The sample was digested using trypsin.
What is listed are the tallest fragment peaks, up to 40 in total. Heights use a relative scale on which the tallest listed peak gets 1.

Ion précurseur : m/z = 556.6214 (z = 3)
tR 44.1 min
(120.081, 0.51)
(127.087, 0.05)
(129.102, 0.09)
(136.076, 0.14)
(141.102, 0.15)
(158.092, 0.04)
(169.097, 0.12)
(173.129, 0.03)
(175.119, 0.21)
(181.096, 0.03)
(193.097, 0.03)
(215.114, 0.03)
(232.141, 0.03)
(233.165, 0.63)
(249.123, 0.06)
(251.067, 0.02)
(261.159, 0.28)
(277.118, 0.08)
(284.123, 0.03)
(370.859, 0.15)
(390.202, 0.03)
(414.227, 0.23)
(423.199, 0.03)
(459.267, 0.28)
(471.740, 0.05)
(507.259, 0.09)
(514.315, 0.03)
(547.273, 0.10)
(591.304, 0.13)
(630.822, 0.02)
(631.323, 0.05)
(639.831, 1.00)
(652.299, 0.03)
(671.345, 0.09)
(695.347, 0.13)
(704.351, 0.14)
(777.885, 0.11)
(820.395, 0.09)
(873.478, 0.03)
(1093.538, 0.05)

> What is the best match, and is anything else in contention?
IFEPAPADRPN(deam)GAVGR, 98%

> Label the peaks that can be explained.
* 639.831 = y_13++
* 233.165 = a_2
* 120.081 = Imm-F
* 261.159 = b_2
* 459.267 = y_5
* 414.227 = y_8++
* 175.119 = y_1
* 141.102 = internal-PA-CO
* 704.351 = y_14++
* 695.347 = y_14-H2O++
* 591.304 = y_12++
* 169.097 = internal-PA
* 777.885 = y_15++
* 547.273 = y_11-NH3++
* 671.345 = y_7
* 507.259 = y_10++
* 277.118 = internal-FE
* 249.123 = internal-FE-CO
* 631.323 = y_13-NH3++
* 1093.538 = y_11-NH3
* 471.740 = y_9++
* 158.092 = y_1-NH3
* 215.114 = y_2-NH3
* 284.123 = internal-PAD
* 390.202 = b_3
* 232.141 = y_2
* 630.822 = y_13-H2O++

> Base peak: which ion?
The peak at m/z 639.831 is y_13++: the last 13 residues (PAPADRPNGAVGR), charge 2+.

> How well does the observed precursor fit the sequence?
Expected m/z 556.6215; deviation -0.2 ppm.

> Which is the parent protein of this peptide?
RNA helicase (PTSG_12843, F2UN04, Salpingoeca rosetta), residues 202 to 217.